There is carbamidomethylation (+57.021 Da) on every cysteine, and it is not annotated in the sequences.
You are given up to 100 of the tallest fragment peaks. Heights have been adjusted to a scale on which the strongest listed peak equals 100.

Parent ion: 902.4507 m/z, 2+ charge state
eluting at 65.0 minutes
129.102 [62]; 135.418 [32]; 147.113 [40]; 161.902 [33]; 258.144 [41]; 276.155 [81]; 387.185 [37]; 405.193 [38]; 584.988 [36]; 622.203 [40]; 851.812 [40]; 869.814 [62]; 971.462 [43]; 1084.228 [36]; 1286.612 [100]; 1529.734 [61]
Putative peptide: RIEEIESNVSEIEEK (high)
Mods: none
Monoisotopic mass: 1802.8898 Da
Error: -1.6 ppm
Matched intensity: 57%
Bonds covered: 5 of 14
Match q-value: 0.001
Protein match: ABC transporter ATP-binding protein (BATR1942_00495, A0ABM5LT88)
Protein positions: 579-593
Organism: Bacillus atrophaeus
Stretches of unproven order: R1-N8, V9-E11
Labelled peaks: 147.113 y1 | 276.155 y2 | 405.193 y3 | 971.462 b8 | 1286.612 b11 | 129.102 y1-H2O | 258.144 y2-H2O | 387.185 y3-H2O

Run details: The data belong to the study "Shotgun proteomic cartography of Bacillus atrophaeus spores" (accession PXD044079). Sample: Bacillus atrophaeus ATCC 9372. Protein cleavage by trypsin. The peptides were measured on Q Exactive HF.